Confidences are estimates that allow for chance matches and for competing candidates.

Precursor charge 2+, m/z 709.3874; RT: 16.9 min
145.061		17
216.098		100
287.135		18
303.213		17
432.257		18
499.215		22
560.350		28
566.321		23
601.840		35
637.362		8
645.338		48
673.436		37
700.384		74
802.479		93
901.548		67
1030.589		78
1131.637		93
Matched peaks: y2 +RK 303.213 | y3 +E 432.257 | y4 +K 560.350 | y5 +L 673.436 | y6 +E 802.479 | y7 +V 901.548 | y8 +E 1030.589 | y9 +T 1131.637 | y9++ 566.321 | y10++ +A 601.840 | y11++ +A 637.362 | b2 +SG 145.061 | b3 +A 216.098 | b4 +A 287.135 | b6-H2O 499.215 | precursor-H2O++ 700.384
Putative IDs:
  SGAATEVELKERK (0.99)
Mods: none
Molecular formula: C59H104N18O22
Monoisotopic mass: 1416.7573 Da
Error: +2.1 ppm

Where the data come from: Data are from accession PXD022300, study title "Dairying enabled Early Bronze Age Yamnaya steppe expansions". Conditions of this sample: organism: Homo sapiens; material: dental calculus (ancient). Proteins were cut into peptides with trypsin. Instrument for these spectra: Q Exactive HF.